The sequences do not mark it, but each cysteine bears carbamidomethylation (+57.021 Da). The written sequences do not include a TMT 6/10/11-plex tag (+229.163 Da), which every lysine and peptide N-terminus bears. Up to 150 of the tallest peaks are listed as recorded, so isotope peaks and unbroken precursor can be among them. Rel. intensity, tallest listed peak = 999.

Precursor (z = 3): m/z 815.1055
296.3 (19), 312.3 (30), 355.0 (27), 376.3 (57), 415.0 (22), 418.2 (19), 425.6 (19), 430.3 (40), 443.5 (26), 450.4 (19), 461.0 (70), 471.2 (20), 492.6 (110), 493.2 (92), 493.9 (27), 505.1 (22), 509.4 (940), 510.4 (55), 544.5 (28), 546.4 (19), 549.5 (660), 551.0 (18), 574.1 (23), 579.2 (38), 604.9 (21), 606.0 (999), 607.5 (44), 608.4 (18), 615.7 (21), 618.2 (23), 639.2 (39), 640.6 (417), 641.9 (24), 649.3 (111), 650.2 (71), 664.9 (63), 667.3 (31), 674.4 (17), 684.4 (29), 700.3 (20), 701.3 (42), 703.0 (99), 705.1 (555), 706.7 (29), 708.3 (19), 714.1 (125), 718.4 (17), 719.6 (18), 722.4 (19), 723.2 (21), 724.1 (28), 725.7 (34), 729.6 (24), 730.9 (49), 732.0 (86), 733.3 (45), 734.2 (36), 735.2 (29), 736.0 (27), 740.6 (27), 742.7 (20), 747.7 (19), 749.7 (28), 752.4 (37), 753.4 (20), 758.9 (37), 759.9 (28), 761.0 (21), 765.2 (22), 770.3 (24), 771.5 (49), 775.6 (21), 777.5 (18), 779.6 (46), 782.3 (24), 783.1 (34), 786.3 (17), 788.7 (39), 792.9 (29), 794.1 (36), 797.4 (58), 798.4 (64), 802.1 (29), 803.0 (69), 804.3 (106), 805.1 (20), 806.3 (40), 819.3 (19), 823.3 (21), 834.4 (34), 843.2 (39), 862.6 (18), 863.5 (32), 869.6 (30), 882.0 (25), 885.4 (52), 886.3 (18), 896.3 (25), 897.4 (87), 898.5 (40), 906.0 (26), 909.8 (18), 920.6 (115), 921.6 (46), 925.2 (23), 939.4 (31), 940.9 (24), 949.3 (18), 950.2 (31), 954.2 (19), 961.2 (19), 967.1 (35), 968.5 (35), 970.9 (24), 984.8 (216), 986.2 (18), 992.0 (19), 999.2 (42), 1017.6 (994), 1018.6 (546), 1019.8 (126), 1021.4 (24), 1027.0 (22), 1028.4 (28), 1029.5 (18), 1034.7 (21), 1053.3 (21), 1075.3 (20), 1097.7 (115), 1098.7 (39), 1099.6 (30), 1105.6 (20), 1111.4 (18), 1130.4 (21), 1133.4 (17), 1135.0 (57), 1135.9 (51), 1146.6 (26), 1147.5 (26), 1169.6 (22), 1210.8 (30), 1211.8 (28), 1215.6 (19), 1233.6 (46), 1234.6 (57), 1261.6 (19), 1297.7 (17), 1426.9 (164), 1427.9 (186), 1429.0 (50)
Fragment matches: 430.3 y4, 920.6 y8, 1017.6 y9, 509.4 y9^2, 1146.6 y10, 1233.6 y11, 1097.7 b8, 549.5 b8^2, 1210.8 b9, 606.0 b9^2, 649.3 b10^2, 1426.9 b11, 714.1 b11^2, 640.6 b10-H2O^2, 705.1 b11-H2O^2, 921.6 y8 M+1, 1018.6 y9 M+1, 1098.7 b8 M+1, 1211.8 b9 M+1
Top candidate: LQEGLDVLLSEPPDYDAAIR
Estimated confidence: 99%
Could also be: n/a
Modified residues: only the fixed ones
Chemical formula: C106[13C]4H176N25[15N]O36
Mass error: +4.2 ppm
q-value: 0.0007
Protein match: Notchless protein (PAPYR_284, A0ABQ8UX47)
Taxon: Paratrimastix pyriformis
Order not shown by the fragments: L1-L8, P13-D16, A17-R20

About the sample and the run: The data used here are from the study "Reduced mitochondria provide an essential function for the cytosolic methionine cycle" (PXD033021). The sample comes from Paratrimastix pyriformis. Conditions of this sample: material: cells; tmt channels: differential centrifugation subcellular fractions (LOPIT). The protease used was trypsin. Instrument: Orbitrap Fusion, CID. Low-resolution MS/MS; allow 0.5 m/z on fragment masses.